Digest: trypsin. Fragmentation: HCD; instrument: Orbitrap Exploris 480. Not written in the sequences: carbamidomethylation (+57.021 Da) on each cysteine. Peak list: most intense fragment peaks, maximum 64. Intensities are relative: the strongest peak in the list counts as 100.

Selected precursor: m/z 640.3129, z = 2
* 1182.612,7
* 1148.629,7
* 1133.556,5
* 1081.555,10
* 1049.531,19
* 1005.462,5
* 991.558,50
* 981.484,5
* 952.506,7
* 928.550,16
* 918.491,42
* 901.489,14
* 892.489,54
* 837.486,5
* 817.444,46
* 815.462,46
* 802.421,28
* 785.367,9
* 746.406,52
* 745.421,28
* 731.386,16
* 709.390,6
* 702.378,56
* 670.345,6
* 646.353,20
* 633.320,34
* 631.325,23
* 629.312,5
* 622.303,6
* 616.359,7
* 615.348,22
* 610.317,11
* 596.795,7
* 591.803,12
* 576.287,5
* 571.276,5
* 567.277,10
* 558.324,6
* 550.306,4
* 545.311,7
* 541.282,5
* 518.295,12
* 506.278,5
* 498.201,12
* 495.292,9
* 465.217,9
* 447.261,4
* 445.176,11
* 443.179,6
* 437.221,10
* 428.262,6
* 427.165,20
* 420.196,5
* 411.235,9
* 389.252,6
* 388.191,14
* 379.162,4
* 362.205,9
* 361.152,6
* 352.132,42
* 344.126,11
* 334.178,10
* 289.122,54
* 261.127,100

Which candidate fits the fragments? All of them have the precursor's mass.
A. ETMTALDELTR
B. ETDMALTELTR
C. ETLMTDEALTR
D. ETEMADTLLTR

A, peptide ETMTALDELTR. Matched b and y ions per candidate: 7 for A, 3 for B, 2 for C and 2 for D.

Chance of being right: 99%
Peak identities: {"b3-H2O": 344.126, "y3": 389.252, "b4-H2O": 445.176, "y4": 518.295, "y10-NH3++": 567.277, "y5": 633.320, "y6": 746.406, "y7": 817.444, "y8": 918.491, "y9": 1049.531, "y10-NH3": 1133.556}